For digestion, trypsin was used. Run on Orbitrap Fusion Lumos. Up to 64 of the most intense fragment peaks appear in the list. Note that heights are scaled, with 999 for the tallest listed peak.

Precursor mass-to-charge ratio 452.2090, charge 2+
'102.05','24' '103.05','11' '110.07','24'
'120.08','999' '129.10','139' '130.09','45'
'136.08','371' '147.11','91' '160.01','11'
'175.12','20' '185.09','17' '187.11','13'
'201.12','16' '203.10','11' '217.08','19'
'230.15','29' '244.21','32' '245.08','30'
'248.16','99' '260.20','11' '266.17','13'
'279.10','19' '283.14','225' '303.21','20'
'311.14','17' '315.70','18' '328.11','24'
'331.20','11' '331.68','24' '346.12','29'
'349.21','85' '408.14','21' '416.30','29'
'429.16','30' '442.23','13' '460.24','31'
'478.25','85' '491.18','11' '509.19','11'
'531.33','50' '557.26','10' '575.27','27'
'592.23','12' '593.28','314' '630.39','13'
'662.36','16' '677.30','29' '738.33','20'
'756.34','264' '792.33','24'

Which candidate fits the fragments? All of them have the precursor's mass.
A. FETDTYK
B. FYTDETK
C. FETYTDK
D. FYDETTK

Result: D, FYDETTK. Matches among the b and y ions: 2 for A, 5 for B, 2 for C and 7 for D.

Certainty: confident, 99%
Fragment ions:
102.05 → imm E
120.08 → imm F
129.10 → y1-H2O
130.09 → y1-NH3
136.08 → imm Y
147.11 → y1
185.09 → internal TT-H2O
203.10 → internal TT
217.08 → internal DE-CO
230.15 → y2-H2O
245.08 → internal DE
248.16 → y2
279.10 → internal YD
283.14 → a2
311.14 → b2
328.11 → internal DET-H2O
331.20 → y3-H2O
346.12 → internal DET
349.21 → y3
408.14 → internal YDE
460.24 → y4-H2O
478.25 → y4
509.19 → internal YDET
575.27 → y5-H2O
593.28 → y5
738.33 → y6-H2O
756.34 → y6